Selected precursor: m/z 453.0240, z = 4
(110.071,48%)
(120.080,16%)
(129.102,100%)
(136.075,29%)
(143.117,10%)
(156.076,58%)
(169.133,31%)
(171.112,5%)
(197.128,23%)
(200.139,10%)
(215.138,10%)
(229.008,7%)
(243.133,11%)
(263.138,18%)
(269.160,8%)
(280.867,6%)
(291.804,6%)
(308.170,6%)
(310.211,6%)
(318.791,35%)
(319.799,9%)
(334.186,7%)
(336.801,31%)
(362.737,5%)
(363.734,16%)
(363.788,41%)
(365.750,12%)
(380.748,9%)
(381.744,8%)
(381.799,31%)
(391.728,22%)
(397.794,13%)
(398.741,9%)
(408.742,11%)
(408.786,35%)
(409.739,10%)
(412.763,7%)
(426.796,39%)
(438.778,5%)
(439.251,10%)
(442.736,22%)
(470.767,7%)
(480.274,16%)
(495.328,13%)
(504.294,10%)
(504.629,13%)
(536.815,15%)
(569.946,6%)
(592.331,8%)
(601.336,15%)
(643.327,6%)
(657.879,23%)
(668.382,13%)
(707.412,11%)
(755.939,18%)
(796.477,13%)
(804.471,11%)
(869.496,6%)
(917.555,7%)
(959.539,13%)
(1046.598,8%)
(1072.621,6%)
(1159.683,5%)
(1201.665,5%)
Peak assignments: {"y1": 156.076, "y2": 269.160, "y6": 668.382, "y7": 796.477, "y7(2+)": 398.741, "y8": 959.539, "y8(2+)": 480.274, "y9": 1072.621, "y9(2+)": 536.815, "y10": 1201.665, "y10(2+)": 601.336, "y11(2+)": 657.879, "y12(2+)": 707.412, "y13(2+)": 755.939, "y13(3+)": 504.294, "b2": 171.112, "b5": 495.328, "y10-18(2+)": 592.331, "a2": 143.117, "int PVI": 310.211, "int PVIE": 439.251, "imm. H": 110.071, "imm. Y": 136.075, "y13(3+) isotope": 504.629}
Call: VAKPVIELYKSRGVLH
Confidence in the match: confident
Mods: none
Monoisotopic mass: 1808.0672 Da
Mass error: -0.2 ppm
Matched intensity: 36%
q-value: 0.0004
Protein match: Adenylate kinase 4, mitochondrial (AK4, P27144)
Protein's organism: Homo sapiens
Order not shown by the fragments: V1-A2, S11-V14

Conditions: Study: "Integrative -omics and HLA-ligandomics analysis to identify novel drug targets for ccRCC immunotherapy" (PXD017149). The sample under study is from Homo sapiens. Recorded for this sample: material: tumor tissue; clinical group: clear cell renal cell carcinoma; extract: HLA class II peptides (Tü39 and L243 immunoprecipitation). Prep note: protease digestion skipped. Setup: LTQ Orbitrap, HCD.